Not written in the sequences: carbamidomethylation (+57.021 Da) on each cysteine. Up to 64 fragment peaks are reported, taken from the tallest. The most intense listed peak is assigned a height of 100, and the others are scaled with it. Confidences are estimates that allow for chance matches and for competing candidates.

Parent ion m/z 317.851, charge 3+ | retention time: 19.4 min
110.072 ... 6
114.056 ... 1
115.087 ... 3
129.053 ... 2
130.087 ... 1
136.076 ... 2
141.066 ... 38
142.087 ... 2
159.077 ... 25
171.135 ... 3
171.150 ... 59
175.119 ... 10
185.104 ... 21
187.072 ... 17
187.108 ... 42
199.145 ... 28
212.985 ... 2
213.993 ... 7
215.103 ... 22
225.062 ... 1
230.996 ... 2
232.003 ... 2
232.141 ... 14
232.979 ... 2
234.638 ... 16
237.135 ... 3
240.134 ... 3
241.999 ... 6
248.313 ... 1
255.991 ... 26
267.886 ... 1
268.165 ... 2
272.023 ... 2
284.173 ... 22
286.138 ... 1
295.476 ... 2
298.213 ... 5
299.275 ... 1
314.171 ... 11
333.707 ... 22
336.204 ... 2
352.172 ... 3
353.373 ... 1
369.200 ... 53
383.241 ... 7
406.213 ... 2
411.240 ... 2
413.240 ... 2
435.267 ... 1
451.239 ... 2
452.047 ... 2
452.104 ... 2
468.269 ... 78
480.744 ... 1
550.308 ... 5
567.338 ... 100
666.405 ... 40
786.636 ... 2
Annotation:
ion	m/z
imm H	110.072
a2	159.077
int. VV-CO	171.150
y1	175.119
y3^2	185.104
b2	187.072
int. DV-CO	187.108
int. VV	199.145
int. DV	215.103
y2	232.141
y4^2	234.638
int. VH	237.135
y5^2	284.173
b3	286.138
int. VVV	298.213
int. DVV	314.171
y6^2	333.707
int. VVH	336.204
y3-NH3	352.172
y3	369.200
y7^2	383.241
int. DVVV	413.240
y4-NH3	451.239
y4	468.269
y5-NH3	550.308
y5	567.338
y6	666.405
Top hit: ADVVVVHGR, 99%
PTMs: none
Monoisotopic mass: 950.5298 Da
Intensity explained: 83%
Cleavages seen: 7 of 8

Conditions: Sample species: Homo sapiens. Fragmentation: HCD.